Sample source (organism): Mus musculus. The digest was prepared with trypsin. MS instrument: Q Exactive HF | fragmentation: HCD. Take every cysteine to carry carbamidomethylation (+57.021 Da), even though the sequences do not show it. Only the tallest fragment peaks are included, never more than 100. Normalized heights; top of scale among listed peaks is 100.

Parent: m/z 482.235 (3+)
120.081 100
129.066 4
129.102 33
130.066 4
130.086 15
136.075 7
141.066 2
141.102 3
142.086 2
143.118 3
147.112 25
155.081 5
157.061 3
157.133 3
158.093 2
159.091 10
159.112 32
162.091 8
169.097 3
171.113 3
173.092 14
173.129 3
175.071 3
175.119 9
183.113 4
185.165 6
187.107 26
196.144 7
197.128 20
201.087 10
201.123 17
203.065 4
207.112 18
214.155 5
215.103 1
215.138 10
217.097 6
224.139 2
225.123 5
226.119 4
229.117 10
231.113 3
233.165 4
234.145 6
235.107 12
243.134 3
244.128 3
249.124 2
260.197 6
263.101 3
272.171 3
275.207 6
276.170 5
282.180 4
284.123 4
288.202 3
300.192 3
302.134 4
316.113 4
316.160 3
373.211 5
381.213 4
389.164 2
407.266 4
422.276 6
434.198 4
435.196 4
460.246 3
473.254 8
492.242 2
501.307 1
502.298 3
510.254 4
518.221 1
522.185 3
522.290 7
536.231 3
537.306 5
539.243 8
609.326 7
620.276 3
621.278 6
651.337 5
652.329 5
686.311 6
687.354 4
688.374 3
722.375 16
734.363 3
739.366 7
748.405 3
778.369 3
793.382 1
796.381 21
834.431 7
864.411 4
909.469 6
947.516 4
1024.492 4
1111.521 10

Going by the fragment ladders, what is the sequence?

From precursor m/z 482.235 and charge 3+, the neutral mass comes to 1443.683 Da.

Series: y; read from: C-terminus; start: water plus a proton (19.018):
y1 147.112: +128.094 = K
y2 275.207: +128.095 = K
y3 422.276: +147.069 = F
y4 537.306: +115.030 = D
y5 652.329: +115.023 = D
y6 739.366: +87.037 = S
y7 796.381: +57.015 = G
y8 909.469: +113.088 = L/I
y9 1024.492: +115.023 = D
y10 1111.521: +87.029 = S
End of the y ladder to MH+: 333.17 = an unassigned stretch

Start at 1.007 (a proton) and follow the b series from the N-terminus:
b2 235.107: +234.100 = maybe A + Y, or F + S, or H + P; order not shown
b ion 536.231: +301.124 = maybe D + W; order not shown

The complement of y 1111.521 lies 99.07 from b 235.107: V

Sequence with mass gaps: [234.100 Da]VSDLGSDDFKK. L stands for leucine or isoleucine, which have the same mass.

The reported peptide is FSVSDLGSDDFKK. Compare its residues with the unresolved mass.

FS accounts for the 234.100 gap (calc. 234.100).
The peptide's calculated mass is 1443.688 Da.

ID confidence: 0.99
Peak labels: [(147.11, "y1"), (275.21, "y2"), (422.28, "y3"), (537.31, "y4"), (652.33, "y5"), (739.37, "y6"), (796.38, "y7"), (909.47, "y8"), (1024.49, "y9"), (1111.52, "y10"), (235.11, "b2"), (536.23, "b5"), (129.10, "y1-H2O"), (130.09, "y1-NH3"), (778.37, "y7-H2O"), (217.10, "b2-H2O"), (316.16, "b3-H2O"), (518.22, "b5-H2O"), (207.11, "a2"), (284.12, "int(VSD-H2O)"), (302.13, "int(VSD)"), (389.16, "int(SVSD)"), (120.08, "immonium F")]